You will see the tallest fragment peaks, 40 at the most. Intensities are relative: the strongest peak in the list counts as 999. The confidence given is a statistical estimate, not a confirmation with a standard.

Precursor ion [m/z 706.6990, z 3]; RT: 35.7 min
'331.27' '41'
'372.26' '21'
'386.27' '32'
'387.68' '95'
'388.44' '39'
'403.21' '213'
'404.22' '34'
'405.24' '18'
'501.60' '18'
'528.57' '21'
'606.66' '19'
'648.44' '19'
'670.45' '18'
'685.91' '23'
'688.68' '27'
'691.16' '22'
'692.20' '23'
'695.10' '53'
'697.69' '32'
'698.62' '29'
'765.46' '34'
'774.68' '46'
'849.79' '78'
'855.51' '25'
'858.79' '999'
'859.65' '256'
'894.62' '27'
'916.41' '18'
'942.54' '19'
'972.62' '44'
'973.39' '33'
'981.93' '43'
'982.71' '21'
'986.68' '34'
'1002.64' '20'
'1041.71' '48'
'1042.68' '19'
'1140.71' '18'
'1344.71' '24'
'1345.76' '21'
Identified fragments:
331.27 → y2
386.27 → b3-17
387.68 → y7^2+
403.21 → b3
404.22 → b3 isotope
670.45 → b6
765.46 → y15-18^2+
855.51 → b8
858.79 → y17^2+
894.62 → b18^2+
1002.64 → b9
1344.71 → b13
1345.76 → b13 isotope
Candidate: RMDPAVGQFLGGDASATLRR
Estimated confidence: 0.90
Modifications: none | Bond coverage: 6 of 19 | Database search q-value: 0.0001 | Protein's organism: Trypanosoma brucei | Observed mass: 2117.075 Da | Order taken from the database: R1-D3, P4-V6, G7-Q8, L10-D13, A14-L18

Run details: The sample comes from Trypanosoma brucei brucei TREU927. Conditions of this sample: strain: TREU927; material: affinity-purified mitoribosomal small subunit assembly intermediate. Protease for the digest: trypsin. The instrument in this experiment was LTQ Orbitrap Elite. Fragments were measured at unit resolution, so match them within 0.5 m/z.